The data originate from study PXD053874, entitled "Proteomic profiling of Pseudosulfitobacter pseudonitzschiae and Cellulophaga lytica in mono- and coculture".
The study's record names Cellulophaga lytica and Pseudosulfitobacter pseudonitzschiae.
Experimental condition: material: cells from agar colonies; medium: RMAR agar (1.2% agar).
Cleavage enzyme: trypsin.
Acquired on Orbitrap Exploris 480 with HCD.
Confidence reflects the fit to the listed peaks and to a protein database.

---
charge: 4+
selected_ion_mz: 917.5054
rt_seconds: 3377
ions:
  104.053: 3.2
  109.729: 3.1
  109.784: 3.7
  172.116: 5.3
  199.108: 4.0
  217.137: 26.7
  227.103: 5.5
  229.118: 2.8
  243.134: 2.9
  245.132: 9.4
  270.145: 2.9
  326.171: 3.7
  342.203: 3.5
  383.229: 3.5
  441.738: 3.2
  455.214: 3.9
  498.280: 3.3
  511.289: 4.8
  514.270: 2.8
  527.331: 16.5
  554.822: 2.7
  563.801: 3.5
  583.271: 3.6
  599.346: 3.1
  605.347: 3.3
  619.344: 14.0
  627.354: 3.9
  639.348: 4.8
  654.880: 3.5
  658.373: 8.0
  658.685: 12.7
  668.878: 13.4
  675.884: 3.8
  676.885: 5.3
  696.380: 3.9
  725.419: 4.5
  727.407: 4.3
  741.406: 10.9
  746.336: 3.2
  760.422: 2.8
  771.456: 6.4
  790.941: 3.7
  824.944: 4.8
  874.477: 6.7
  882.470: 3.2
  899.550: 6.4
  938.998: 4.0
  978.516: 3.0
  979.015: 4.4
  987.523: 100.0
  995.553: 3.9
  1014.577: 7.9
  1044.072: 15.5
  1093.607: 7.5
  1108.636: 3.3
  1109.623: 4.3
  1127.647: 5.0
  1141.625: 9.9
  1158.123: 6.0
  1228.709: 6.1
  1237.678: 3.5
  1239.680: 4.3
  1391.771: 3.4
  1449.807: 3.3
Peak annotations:
527.331 y5
658.373 y6 +M
771.456 y7 +L
899.550 y8 +K
1014.577 y9 +D
1228.709 y11 +TI
1391.771 y12 +Y
760.422 y13++ +Q
824.944 y14++ +E
874.477 y15++ +V
938.998 y16++ +E
987.523 y17++ +P
658.685 y17+++
1044.072 y18++ +L
1093.607 y19++ +V
1158.123 y20++ +E
1141.625 y30+++
245.132 b2 +ML
514.270 b5 +PTA
627.354 b6 +L
563.801 b10++
1239.680 b11 +L
676.885 b12++ +L
741.406 b13++ +E
790.941 b14++ +V
978.516 y17-H2O++
979.015 y17-NH3++
217.137 a2
199.108 int(PT)
227.103 int(PE)
229.118 int(DL)
243.134 int(LE)
270.145 int(PTA)
326.171 int(PEV)
342.203 int(DLL)
383.229 int(LPTA)
455.214 int(PEVE)
511.289 int(PTALQ)
583.271 int(PEVEQ)
639.348 int(PTALQQ)
746.336 int(PEVEQY)
104.053 Imm-M
Candidate: MLPTALQQKDLLEVLPEVEQYTIDKLMPAIAR - near certain
PTMs: none
Formula: C165H276N40O49S2
Theoretical neutral mass: 3665.9776 Da
Mass error: +4.1 ppm
Explained intensity: 78%
Backbone bonds with an ion: 20 of 31
From protein: Peptidase S10 serine carboxypeptidase (Celly_3262, F0RF63)
Protein positions: 260-291
Protein's organism: Cellulophaga lytica
Precursor neutral mass: 3665.992 Da
Residues whose order the peaks leave open: M1-L2, P3-A5, Q7-D10, T22-I23, P28-R32